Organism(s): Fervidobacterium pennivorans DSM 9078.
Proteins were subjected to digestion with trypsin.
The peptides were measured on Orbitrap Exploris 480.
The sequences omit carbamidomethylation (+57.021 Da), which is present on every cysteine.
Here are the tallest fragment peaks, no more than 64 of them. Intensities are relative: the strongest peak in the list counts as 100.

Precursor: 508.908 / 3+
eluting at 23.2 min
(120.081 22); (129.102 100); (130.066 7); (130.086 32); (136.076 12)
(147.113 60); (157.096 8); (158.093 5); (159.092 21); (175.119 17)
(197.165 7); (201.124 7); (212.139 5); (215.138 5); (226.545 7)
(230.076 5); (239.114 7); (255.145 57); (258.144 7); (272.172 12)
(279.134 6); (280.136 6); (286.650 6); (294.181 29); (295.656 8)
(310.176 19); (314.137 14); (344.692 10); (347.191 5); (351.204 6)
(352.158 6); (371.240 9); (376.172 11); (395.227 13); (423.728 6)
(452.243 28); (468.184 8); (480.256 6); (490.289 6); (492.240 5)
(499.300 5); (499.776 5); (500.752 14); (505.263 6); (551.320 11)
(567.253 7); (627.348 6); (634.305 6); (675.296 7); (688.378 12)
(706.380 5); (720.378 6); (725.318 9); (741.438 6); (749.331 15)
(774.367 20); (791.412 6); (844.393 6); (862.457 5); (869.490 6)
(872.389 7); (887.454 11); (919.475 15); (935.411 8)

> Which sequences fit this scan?
HTHITWDESAAEK [secure, 99%]

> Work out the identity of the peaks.
147.113: y1
347.191: y3
505.263: y5
634.305: y6
749.331: y7
935.411: y8
239.114: b2
376.172: b3
295.656: b5++
129.102: y1-H2O
130.086: y1-NH3
258.144: y2-H2O
130.066: y2-NH3++
286.650: b5-H2O++
159.092: W immonium
Likely co-fragmented peptide: VGAATETELK (2+, m/z 509.77): b2 157.096, y4 490.289, y6 720.378, y7 791.412, y8 862.457, y9 919.475